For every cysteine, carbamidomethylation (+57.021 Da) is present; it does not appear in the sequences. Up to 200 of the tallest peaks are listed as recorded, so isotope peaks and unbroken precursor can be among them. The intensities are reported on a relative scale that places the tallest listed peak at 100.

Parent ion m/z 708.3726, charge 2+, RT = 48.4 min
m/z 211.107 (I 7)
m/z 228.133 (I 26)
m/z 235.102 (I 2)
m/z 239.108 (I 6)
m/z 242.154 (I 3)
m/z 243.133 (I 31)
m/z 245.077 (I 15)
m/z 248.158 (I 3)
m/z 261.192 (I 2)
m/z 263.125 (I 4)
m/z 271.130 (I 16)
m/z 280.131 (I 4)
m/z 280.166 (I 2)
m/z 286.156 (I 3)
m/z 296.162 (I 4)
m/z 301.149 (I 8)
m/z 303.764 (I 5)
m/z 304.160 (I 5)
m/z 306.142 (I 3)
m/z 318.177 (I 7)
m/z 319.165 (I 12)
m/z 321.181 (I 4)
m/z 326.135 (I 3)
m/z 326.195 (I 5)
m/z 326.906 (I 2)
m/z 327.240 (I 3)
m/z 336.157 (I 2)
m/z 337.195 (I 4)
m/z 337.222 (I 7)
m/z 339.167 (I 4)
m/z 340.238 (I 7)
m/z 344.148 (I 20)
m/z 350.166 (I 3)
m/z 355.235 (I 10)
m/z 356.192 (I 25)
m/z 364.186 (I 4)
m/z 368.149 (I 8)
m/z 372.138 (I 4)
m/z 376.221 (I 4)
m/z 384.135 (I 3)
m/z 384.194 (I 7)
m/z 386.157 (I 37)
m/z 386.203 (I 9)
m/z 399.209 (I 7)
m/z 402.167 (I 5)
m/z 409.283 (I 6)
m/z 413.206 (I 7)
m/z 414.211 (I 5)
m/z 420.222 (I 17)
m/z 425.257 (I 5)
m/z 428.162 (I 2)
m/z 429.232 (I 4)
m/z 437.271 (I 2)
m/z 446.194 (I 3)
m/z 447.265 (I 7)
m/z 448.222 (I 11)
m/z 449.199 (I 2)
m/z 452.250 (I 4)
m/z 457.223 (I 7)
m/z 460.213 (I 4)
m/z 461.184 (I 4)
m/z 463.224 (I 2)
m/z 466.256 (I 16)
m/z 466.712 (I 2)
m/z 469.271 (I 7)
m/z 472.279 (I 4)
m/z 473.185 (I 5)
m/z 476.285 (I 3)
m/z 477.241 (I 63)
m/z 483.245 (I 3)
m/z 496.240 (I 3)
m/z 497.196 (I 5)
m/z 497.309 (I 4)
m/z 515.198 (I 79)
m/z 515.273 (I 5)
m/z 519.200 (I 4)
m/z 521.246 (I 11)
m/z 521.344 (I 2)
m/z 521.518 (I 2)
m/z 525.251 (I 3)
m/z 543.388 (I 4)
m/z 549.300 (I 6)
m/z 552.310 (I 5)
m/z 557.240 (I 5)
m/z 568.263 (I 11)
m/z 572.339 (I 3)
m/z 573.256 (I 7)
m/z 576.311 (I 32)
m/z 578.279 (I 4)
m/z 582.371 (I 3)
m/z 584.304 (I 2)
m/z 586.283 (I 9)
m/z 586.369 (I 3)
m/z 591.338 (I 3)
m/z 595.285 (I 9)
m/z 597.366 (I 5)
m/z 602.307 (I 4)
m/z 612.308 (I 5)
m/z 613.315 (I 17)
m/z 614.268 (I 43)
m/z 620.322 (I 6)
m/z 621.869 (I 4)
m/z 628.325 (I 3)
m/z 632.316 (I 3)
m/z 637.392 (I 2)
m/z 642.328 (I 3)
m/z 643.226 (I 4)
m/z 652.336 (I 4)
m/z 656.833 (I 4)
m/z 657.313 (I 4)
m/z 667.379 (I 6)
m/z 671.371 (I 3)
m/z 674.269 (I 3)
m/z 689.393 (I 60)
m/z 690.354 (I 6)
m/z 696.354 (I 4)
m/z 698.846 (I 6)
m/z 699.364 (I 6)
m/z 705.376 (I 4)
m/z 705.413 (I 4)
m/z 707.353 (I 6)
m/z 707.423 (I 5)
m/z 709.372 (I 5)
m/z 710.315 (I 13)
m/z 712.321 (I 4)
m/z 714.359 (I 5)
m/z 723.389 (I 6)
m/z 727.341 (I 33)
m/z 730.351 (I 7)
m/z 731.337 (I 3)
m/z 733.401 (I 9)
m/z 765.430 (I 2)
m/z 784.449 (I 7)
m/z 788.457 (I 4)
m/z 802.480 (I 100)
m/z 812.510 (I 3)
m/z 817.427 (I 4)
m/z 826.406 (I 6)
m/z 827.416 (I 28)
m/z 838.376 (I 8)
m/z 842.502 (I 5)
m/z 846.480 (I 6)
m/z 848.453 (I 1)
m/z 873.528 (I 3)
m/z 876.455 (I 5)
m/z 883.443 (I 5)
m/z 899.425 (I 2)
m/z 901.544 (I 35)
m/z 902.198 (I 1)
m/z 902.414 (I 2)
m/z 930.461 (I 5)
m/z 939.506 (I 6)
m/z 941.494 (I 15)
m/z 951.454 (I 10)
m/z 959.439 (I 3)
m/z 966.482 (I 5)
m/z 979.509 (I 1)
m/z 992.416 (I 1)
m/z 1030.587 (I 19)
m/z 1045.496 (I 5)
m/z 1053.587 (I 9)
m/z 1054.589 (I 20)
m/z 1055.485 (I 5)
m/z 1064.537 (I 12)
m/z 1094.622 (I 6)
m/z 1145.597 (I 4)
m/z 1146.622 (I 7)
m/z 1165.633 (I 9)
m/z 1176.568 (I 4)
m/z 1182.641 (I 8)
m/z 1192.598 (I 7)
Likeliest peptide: (ac)-DIDEVILVGGSTR
Assignment confidence: 85%
Modified residues: acetylation on the N-terminus
Monoisotopic mass: 1414.7304 Da
Precursor error: +0.2 ppm
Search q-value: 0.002
Fragment assignments: 802.480 [y8], 515.198 [b4], 477.241 [y5], 689.393 [y7], 614.268 [b5], 386.157 [b3], 901.544 [y9], 727.341 [b6], 576.311 [y6], 243.133 [a2], 344.148 [int. DEV], 1030.587 [y10], 420.222 [y4], 271.130 [b2], 245.077 [int. DE], 368.149 [b3-H2O], 301.149 [int. VGGS], 939.506 [b8], 699.364 [precursor-H2O^2+], 497.196 [b4-H2O], 460.213 [y5-NH3], 326.135 [int. DEV-H2O]

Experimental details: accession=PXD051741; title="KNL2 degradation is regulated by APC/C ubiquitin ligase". Taxon: Arabidopsis thaliana. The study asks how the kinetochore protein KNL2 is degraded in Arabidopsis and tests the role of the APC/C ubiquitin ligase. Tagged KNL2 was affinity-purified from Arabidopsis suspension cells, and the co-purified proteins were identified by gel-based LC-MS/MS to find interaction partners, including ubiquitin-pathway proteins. Sample conditions: extract: IgG bead affinity purification, in-gel tryptic digest. Peptides were produced with trypsin as the protease. Source instrument: maXis.